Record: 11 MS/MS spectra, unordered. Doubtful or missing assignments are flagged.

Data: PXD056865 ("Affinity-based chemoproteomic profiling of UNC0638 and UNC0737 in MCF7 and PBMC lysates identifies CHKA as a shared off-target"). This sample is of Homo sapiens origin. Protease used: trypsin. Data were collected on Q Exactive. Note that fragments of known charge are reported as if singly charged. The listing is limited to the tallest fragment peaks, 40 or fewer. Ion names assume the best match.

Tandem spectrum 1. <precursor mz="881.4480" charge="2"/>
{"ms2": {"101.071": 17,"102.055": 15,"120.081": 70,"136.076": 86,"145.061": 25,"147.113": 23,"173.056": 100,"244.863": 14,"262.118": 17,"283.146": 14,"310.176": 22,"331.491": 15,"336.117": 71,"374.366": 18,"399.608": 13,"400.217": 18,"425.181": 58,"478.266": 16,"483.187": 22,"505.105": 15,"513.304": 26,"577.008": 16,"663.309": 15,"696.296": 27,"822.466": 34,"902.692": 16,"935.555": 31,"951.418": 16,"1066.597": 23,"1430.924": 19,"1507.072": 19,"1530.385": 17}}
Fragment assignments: {"imm Q": 101.071, "imm E": 102.055, "imm F": 120.081, "imm Y": 136.076, "a1": 145.061, "y1": 147.113, "b1": 173.056, "int(FN)": 262.118, "y2": 310.176, "b2": 336.117, "int(LGTQ)": 400.217, "int(YFN)": 425.181, "b3": 483.187, "b5": 696.296, "y7": 822.466, "y8": 935.555, "y9": 1066.597}
Best candidate: (carb)-EYFNVMLGTQLLYK
Certainty: very likely, 90%
Calculated monoisotopic mass: 1760.8807 Da; Mass error: +0.4 ppm

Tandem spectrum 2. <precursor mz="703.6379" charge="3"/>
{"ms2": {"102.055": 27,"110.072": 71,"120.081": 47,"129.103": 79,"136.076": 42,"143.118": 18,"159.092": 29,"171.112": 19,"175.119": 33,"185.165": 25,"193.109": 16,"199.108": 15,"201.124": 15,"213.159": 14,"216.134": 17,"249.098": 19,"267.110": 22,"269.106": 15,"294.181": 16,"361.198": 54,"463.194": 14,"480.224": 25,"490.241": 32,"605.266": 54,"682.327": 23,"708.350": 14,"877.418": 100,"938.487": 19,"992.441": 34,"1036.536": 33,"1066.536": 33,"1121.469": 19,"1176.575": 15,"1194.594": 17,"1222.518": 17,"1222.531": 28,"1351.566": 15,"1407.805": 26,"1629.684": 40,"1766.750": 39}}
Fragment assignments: {"imm E": 102.055, "imm H": 110.072, "imm F": 120.081, "imm W": 159.092, "y1": 175.119, "int(SK)": 216.134, "int(EH-H2O)": 249.098, "int(EH)": 267.110, "int(HM)": 269.106, "y2": 361.198, "b4": 480.224, "y3": 490.241, "y4": 605.266, "y7": 877.418, "y8": 992.441, "y10": 1222.531, "y11": 1351.566, "y13": 1629.684, "y14": 1766.750}
Best candidate: (carb)-AVEHMFETEDGSKDEWR
Certainty: likely, 65%

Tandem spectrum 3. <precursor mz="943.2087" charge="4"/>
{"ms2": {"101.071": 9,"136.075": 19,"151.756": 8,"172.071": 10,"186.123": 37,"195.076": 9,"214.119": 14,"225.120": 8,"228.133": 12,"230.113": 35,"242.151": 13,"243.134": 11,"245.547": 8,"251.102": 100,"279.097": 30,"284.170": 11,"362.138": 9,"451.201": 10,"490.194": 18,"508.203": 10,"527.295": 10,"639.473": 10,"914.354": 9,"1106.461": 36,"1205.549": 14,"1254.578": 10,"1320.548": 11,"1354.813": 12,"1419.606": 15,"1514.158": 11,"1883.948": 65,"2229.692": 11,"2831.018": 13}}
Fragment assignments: {"imm Q": 101.071, "imm Y": 136.075, "int(GN)": 172.071, "int(NV-CO)": 186.123, "int(NV)": 214.119, "int(IN)": 228.133, "int(TQ)": 230.113, "int(QI)": 242.151, "int(LE)": 243.134, "a2": 251.102, "b2": 279.097, "y2": 284.170, "b3-H2O": 362.138, "b4-H2O": 490.194, "b4": 508.203, "y4": 527.295, "y9": 1106.461, "y10": 1205.549, "y11": 1320.548, "y12": 1419.606}
Best candidate: DYTQINVGNLELSANHNILQIVDVCMESEKDHK
Certainty: very likely, 90%
Calculated monoisotopic mass: 3768.8087 Da; Mass error: -0.8 ppm; Source protein: Probable ATP-dependent RNA helicase DDX17 (DDX17, Q92841); Position in protein: 373-405

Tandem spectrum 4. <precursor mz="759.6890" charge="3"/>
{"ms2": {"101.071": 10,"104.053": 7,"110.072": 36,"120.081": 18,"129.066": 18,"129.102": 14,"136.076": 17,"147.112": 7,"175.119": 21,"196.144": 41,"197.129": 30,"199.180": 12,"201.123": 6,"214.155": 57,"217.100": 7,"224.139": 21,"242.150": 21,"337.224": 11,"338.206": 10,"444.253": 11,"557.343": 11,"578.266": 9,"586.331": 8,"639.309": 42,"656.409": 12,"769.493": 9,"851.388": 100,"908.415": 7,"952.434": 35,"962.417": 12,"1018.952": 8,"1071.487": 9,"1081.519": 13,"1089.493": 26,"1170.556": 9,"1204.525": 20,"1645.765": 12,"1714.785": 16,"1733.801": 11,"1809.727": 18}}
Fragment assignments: {"a1": 101.071, "imm M": 104.053, "imm H": 110.072, "imm F": 120.081, "y1": 175.119, "a2": 214.155, "b2-H2O": 224.139, "b2": 242.150, "b3-H2O": 337.224, "b3-NH3": 338.206, "y5": 639.309, "y7": 851.388, "y8": 952.434, "y9-H2O": 1071.487, "y9": 1089.493, "b10-NH3": 1170.556, "y10": 1204.525}
Best candidate: QIILC(cam)MEALDHTPDTSFER picked at isotope +1
Certainty: very likely, 90%
Calculated monoisotopic mass: 2275.0613 Da; Source protein: Protein regulator of cytokinesis 1 (PRC1, O43663); Position in protein: 180-198

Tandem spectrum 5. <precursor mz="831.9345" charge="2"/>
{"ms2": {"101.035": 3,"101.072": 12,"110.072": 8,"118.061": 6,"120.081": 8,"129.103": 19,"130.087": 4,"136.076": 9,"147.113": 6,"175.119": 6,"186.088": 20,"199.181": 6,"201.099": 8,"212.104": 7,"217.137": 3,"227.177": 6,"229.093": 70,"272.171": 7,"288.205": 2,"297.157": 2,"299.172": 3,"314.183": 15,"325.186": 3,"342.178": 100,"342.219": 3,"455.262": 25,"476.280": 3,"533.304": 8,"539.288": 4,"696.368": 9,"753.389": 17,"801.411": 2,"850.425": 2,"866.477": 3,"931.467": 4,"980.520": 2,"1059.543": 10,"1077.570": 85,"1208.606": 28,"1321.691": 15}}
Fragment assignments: {"b1": 101.035, "imm Q": 101.072, "y1-H2O": 129.103, "y1-NH3": 130.087, "imm Y": 136.076, "y1": 147.113, "int(IL-CO)": 199.181, "a2": 201.099, "int(PN)": 212.104, "int(IL)": 227.177, "b2": 229.093, "a3": 314.183, "int(PNI)": 325.186, "b3": 342.178, "b4": 455.262, "y4": 476.280, "y5": 533.304, "y10++": 539.288, "y6": 696.368, "y7": 753.389, "y8": 866.477, "y9": 980.520, "y10": 1077.570, "y11": 1208.606, "y12": 1321.691}
Best candidate: (carb)-GQILMPNIGYGSNKK
Certainty: very likely, 90%
Calculated monoisotopic mass: 1661.8559 Da; Mass error: -0.9 ppm; Source protein: Large ribosomal subunit protein eL32 (RPL32, P62910); Position in protein: 51-65

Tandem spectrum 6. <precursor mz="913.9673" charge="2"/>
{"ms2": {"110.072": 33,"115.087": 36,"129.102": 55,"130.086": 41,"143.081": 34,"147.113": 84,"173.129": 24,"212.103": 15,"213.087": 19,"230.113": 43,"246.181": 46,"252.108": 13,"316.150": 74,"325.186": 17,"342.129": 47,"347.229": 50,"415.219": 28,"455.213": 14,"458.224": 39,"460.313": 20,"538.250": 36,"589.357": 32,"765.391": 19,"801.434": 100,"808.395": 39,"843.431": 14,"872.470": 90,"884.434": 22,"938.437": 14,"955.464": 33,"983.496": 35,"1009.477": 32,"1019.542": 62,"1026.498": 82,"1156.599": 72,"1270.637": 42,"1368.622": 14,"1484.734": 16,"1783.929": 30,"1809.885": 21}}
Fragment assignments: {"imm H": 110.072, "a1": 115.087, "y1-H2O": 129.102, "y1-NH3": 130.086, "b1": 143.081, "y1": 147.113, "b2-H2O": 212.103, "int(PD)": 213.087, "b2": 230.113, "y2": 246.181, "int(NH)": 252.108, "int(SLD)": 316.150, "b3-H2O": 325.186, "int(PDE)": 342.129, "y3": 347.229, "int(SLDV)": 415.219, "int(PDEL)": 455.213, "b4": 458.224, "y4": 460.313, "y5": 589.357, "y7": 801.434, "b7": 808.395, "y8": 872.470, "b8-NH3": 938.437, "b8": 955.464, "b9-NH3": 1009.477, "y9": 1019.542, "b9": 1026.498, "y10": 1156.599, "y11": 1270.637, "y13": 1484.734}
Best candidate: (carb)-VSLDVNHFAPDELTVK
Certainty: very likely, 85%
Calculated monoisotopic mass: 1825.9210 Da; Mass error: -0.5 ppm; Source protein: Heat shock protein beta-1 (HSPB1, P04792); Position in protein: 97-112

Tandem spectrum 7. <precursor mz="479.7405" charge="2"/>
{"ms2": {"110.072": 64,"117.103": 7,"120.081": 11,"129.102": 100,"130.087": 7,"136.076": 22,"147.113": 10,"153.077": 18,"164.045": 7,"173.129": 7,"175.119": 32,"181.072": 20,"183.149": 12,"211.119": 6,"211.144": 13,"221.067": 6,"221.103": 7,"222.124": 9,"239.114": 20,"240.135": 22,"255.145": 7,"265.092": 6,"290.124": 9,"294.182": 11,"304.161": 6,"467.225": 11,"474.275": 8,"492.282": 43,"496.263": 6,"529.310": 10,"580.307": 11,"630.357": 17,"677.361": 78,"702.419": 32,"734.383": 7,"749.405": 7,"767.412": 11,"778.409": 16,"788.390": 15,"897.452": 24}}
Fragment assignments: {"imm H": 110.072, "imm Y": 136.076, "a1": 153.077, "y1": 175.119, "b1": 181.072, "y2": 304.161, "y3": 467.225, "y4": 580.307, "y5": 677.361, "y6": 778.409}
Best candidate: (carb)-HTPLYER
Certainty: very likely, 90%
Calculated monoisotopic mass: 957.4668 Da; Mass error: -0.4 ppm

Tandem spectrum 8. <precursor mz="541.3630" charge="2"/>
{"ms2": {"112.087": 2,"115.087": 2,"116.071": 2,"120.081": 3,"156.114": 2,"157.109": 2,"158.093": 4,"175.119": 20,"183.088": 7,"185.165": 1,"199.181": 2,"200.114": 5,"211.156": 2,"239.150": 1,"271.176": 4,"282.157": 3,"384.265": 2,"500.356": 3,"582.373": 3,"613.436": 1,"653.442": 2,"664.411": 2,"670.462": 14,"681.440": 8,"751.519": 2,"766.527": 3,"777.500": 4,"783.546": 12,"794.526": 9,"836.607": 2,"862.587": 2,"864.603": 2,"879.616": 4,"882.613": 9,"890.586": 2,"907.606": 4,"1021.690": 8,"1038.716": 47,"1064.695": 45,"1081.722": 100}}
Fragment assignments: {"imm R-NH3": 112.087, "y1-H2O": 157.109, "y1-NH3": 158.093, "y1": 175.119, "b1": 200.114, "y2-NH3": 271.176, "b2-NH3": 282.157, "y4": 500.356, "b5": 582.373, "y5": 613.436, "y6-NH3": 653.442, "b6-NH3": 664.411, "y6": 670.462, "b6": 681.440, "a7": 766.527, "b7-NH3": 777.500, "y7": 783.546, "b7": 794.526, "a8": 879.616, "y8": 882.613, "b8-NH3": 890.586, "b8": 907.606, "precursor": 1081.722}
Best candidate: (carb)-RVLGLVLLR
Certainty: very likely, 85%
Calculated monoisotopic mass: 1080.7131 Da; Mass error: -1.6 ppm

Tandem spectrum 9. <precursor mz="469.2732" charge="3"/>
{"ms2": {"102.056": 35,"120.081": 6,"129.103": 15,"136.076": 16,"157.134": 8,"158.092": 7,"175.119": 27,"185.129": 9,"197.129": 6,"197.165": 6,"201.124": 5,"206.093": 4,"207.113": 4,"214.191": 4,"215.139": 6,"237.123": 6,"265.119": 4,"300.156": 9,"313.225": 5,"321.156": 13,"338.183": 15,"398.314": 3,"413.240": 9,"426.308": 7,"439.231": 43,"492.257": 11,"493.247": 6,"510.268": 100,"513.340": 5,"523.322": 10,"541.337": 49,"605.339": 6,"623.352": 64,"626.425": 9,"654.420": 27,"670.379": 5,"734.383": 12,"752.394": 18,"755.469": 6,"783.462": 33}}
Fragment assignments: {"imm E": 102.056, "imm Y": 136.076, "int(LA-CO)": 157.134, "y1-NH3": 158.092, "y1": 175.119, "int(LA)": 185.129, "a2": 214.191, "int(TY-CO)": 237.123, "int(TY)": 265.119, "int(ALD)": 300.156, "b3": 313.225, "y2-NH3": 321.156, "y2": 338.183, "a4": 398.314, "int(LALD)": 413.240, "b4": 426.308, "y3": 439.231, "y4-H2O": 492.257, "y4-NH3": 493.247, "y4": 510.268, "a5": 513.340, "b5-H2O": 523.322, "b5": 541.337, "y5-H2O": 605.339, "y5": 623.352, "a6": 626.425, "b6": 654.420, "y6-H2O": 734.383, "y6": 752.394, "a7": 755.469, "b7": 783.462}
Best candidate: KLALDIEIATYR
Certainty: toss-up, 50%
Not ruled out: KLALDLEIATYR (toss-up, 50%)
I/L variants: identical fragment masses.

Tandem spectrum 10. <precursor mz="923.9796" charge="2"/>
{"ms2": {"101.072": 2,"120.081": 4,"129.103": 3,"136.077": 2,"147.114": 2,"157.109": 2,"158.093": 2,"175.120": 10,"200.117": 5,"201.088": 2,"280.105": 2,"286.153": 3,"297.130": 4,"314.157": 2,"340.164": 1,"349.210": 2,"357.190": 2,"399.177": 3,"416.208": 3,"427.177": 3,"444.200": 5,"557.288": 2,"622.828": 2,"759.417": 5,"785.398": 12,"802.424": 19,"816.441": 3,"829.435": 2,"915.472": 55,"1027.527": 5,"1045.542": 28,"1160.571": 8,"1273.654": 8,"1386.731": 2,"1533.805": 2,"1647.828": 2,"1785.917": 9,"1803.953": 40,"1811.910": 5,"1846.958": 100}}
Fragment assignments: {"imm Q": 101.072, "imm F": 120.081, "y1-H2O": 157.109, "y1-NH3": 158.093, "y1": 175.120, "b1": 200.117, "y2-NH3": 286.153, "b2-NH3": 297.130, "b2": 314.157, "y3-NH3": 357.190, "b3-NH3": 444.200, "b4-NH3": 557.288, "b10++": 622.828, "b6-NH3": 785.398, "b6": 802.424, "y8": 816.441, "precursor-NH3++": 915.472, "y10-H2O": 1027.527, "y10": 1045.542, "y11": 1160.571, "y12": 1273.654, "y13": 1386.731, "y14": 1533.805, "y15": 1647.828, "precursor": 1846.958}
Best candidate: (carb)-RNFILDQTNVSAAAQR
Certainty: very likely, 90%
Calculated monoisotopic mass: 1845.9446 Da; Mass error: +0.0 ppm; Source protein: Heterogeneous nuclear ribonucleoprotein U (HNRNPU, Q00839); Position in protein: 575-590

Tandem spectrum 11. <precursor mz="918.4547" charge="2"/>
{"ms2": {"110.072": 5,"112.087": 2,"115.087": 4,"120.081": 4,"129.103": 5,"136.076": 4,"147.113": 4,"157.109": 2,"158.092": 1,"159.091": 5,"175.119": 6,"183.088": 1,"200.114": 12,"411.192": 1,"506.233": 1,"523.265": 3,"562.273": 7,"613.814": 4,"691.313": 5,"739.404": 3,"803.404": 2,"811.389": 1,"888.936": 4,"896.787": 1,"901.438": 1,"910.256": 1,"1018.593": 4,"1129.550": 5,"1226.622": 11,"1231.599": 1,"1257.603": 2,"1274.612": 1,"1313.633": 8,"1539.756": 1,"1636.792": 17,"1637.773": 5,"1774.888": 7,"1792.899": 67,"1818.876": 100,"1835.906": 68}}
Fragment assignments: {"imm R-NH3": 112.087, "y1-H2O": 157.109, "y1-NH3": 158.092, "imm W": 159.091, "y1": 175.119, "b1": 200.114, "b4-NH3": 506.233, "b4": 523.265, "y4": 562.273, "y10++": 613.814, "y5": 691.313, "y9": 1129.550, "y10": 1226.622, "b11-NH3": 1257.603, "y11": 1313.633, "y13": 1539.756, "y14": 1636.792, "precursor": 1835.906}
Best candidate: (carb)-RPPESPPIVEEWNSR
Certainty: very likely, 90%
Calculated monoisotopic mass: 1834.8962 Da; Mass error: -0.7 ppm